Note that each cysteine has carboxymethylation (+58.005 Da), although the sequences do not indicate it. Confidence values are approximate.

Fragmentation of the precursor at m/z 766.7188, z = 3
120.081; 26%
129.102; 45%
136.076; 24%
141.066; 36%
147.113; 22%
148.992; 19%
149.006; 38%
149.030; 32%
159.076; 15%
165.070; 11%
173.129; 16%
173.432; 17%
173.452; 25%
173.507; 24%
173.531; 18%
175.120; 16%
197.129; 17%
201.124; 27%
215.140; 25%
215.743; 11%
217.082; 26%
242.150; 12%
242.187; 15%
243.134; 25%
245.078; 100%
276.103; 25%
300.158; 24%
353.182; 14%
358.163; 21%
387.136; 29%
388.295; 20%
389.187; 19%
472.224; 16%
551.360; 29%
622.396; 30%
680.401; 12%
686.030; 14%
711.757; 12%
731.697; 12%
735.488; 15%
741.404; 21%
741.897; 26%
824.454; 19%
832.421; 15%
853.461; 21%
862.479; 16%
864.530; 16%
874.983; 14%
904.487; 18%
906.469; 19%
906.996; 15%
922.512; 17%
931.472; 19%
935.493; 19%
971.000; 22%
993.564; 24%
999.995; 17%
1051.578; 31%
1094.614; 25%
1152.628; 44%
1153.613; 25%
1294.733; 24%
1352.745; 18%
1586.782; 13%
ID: no confident match
Measured neutral mass: 2297.135 Da

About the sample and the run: The sample was obtained from Homo sapiens. Digestion was done with trypsin. Measured on Orbitrap Fusion.